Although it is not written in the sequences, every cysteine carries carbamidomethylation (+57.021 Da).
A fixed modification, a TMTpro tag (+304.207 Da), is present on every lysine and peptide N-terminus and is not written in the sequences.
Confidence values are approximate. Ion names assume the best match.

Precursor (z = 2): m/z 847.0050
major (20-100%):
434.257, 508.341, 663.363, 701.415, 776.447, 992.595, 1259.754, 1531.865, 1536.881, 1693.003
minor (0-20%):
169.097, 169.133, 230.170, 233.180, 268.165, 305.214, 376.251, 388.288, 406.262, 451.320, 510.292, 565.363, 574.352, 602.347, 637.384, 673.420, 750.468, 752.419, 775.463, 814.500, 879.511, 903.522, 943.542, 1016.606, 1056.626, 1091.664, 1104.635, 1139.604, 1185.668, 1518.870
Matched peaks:
1693.003	parent
434.257	b1
1259.754	y9
508.341	y2
701.415	b4
992.595	y6
750.468	y4
637.384	y3
943.542	b6
602.347	b3
879.511	y5
451.320	y1
406.262	a1
305.214	intact tag
814.500	b5
1185.668	b8
1056.626	b7
268.165	int(PAV)
510.292	int(PAVLE)
1091.664	y7
673.420	a4
574.352	a3
169.097	int(PA)
Peptide call: EPAVLELEGK
Reliability: almost certain, 99%
Molecular formula: C64[13C]14H131N13[15N]4O23 | Error: -0.0 ppm | Matched intensity: 68% | Source protein: Adenylyl cyclase-associated protein (CAP1, A0A9F2QYB0) | Position in protein: 320-329 | Species: Python bivittatus | Observed mass: 1691.995 Da

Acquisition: Origin (species): Python bivittatus. The study asks how post-prandial cardiac hypertrophy in Burmese pythons regresses during fasting after a meal. Python ventricular tissue from several feeding timepoints (2 pythons per timepoint, 2 preparations per ventricle) was profiled by TMT-based proteomics alongside transcriptomics, and FoxO1 function was tested in cultured cardiomyocytes treated with post-fed python plasma. Conditions of this sample: material: heart ventricle tissue; mixed: pooled feeding timepoints (TMT multiplex). Proteins were proteolysed with trypsin. Instrument used: Q Exactive HF-X. Multiply charged fragments may be listed at their singly charged m/z, since the data were charge-deconvoluted.